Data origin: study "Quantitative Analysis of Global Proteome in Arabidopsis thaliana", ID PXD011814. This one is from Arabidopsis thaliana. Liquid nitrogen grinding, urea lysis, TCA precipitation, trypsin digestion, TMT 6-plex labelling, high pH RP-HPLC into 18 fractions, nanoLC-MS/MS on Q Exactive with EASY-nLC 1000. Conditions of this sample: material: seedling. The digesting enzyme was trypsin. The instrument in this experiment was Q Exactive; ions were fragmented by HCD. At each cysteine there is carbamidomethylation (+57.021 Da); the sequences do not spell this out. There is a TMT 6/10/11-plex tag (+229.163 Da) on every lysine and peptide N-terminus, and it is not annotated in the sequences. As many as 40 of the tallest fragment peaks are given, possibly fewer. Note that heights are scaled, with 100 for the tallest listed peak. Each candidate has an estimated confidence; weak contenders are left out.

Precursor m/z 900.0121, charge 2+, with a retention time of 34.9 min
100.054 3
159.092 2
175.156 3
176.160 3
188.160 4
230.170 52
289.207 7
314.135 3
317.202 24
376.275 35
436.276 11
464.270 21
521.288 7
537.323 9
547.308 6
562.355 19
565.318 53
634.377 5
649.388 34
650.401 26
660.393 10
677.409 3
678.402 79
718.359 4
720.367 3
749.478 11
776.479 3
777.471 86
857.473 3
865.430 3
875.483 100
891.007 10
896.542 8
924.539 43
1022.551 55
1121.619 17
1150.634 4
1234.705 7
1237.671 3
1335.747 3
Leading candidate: SFTLVFPESWK [99%]
Formula: C82[13C]8H133N15[15N]2O21 | Precursor mass error: +1.4 ppm | Share of listed intensity explained: 91%
Interpreted peaks:
159.09: imm W
230.17: whole tag
289.21: a1+
314.14: int PES
317.20: b1+
376.28: y1+
436.28: a2+
464.27: b2+
537.32: a3+
547.31: b3-H2O+
562.36: y2+
565.32: b3+
649.39: y3+
660.39: b4-H2O+
678.40: b4+
749.48: a5+
777.47: b5+
857.47: y5-H2O+
875.48: y5+
891.01: p-H2O++
896.54: a6+
924.54: b6+
1022.55: y6+
1121.62: y7+
1150.63: b8+
1234.71: y8+
1237.67: b9+
1335.75: y9+